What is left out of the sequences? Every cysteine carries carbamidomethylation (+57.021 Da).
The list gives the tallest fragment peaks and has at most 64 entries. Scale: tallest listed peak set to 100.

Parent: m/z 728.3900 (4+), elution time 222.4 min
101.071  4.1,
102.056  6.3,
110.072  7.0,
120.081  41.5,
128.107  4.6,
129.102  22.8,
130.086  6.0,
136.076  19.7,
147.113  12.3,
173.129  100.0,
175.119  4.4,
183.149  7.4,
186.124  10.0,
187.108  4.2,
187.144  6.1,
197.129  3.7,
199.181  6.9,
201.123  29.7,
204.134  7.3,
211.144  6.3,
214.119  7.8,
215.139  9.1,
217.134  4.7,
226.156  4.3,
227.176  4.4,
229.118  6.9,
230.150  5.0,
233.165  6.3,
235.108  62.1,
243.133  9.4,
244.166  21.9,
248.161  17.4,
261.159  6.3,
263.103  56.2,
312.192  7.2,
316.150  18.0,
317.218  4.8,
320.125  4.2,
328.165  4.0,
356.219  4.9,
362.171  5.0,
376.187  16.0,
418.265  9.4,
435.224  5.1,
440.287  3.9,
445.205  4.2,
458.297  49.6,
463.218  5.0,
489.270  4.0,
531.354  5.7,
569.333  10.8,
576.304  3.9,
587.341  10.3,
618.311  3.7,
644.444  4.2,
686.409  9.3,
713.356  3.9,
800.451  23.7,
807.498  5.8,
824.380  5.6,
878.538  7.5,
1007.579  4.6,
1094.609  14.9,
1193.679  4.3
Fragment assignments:
147.113 y1 +K
248.161 y2 +T
458.297 y4 +PL
587.341 y5 +E
686.409 y6 +V
800.451 y7 +N
201.123 b2 +SL
316.150 b3 +D
463.218 b4 +F
576.304 b5 +L
129.102 y1-H2O
130.086 y1-NH3
230.150 y2-H2O
440.287 y4-H2O
569.333 y5-H2O
445.205 b4-H2O
173.129 a2
435.224 a4
183.149 internal PL-CO
186.124 internal VN-CO
187.144 internal LT-CO
197.129 internal LT-H2O
199.181 internal LI-CO
211.144 internal PL
214.119 internal VN
215.139 internal LT
227.176 internal LI
229.118 internal LD
233.165 internal FL-CO
235.108 internal DF-CO
243.133 internal IE
261.159 internal FL
263.103 internal DF
312.192 internal PLT
356.219 internal LIE
376.187 internal LDF
489.270 internal LDFL
102.056 Imm-E
110.072 Imm-H
120.081 Imm-F
Assignment: SLDFLIELLHKDQ[Deamidated]LDETVNVEPLTK
Posterior probability: 0.75
Next best: SLDFLIELLHKDQLDETVNVEPLTK as its M+1 isotope, probability 0.10
Protein: Dynactin subunit 1 (DCTN1, Q14203); Location: 698-722

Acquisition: Origin (species): Homo sapiens. Sample conditions: material: peripheral blood mononuclear cells; treatment: inflammatory stimulation plus dexamethasone; extract: nuclear proteins; method: Q Exactive LC-MS/MS. The digesting enzyme was trypsin. Which fragmentation method? HCD.